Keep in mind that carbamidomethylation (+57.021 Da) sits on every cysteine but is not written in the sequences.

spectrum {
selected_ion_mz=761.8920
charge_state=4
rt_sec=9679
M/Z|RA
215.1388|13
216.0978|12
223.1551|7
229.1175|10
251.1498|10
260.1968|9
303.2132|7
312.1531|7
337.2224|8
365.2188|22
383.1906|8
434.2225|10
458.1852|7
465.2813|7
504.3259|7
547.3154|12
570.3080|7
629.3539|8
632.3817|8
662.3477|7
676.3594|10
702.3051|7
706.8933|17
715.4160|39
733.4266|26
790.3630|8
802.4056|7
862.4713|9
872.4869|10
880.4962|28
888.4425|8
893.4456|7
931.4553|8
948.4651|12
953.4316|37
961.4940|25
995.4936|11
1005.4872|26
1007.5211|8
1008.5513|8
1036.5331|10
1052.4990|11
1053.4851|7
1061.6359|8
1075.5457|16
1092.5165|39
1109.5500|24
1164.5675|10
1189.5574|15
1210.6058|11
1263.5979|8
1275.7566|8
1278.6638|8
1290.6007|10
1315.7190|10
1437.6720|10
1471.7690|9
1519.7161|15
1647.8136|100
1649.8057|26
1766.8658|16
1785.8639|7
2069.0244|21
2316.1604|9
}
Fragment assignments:
1647.81: y_13
953.43: y_7
1766.87: y_14-H2O
1189.56: y_9
1052.50: y_8
1290.60: y_10
1437.67: y_11
2316.16: y_19
383.19: b_4-NH3
790.36: y_6
312.15: b_3-NH3
303.21: y_2
Peptide candidates:
#1 LSQADITVFTALHPLFTHVYEENDRK | 90%
Modifications: none
Formula: C138H210N36O42
Theoretical neutral mass: 3043.5403 Da
Error: -0.5 ppm
Explained intensity: 26%
Bond coverage: 9 of 25
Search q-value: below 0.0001
Protein match: Elongation factor 1-gamma, putative (G4LXB1)
Residues: 152-177
Stretches of unproven order: L1-T7, V8-H13, P14-L15, E21-D24, R25-K26

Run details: Sample from Schistosoma mansoni. Experimental condition: material: male posterior third (back end); time: adult, 45 days after mouse infection; sex: male. The proteins were cleaved with trypsin.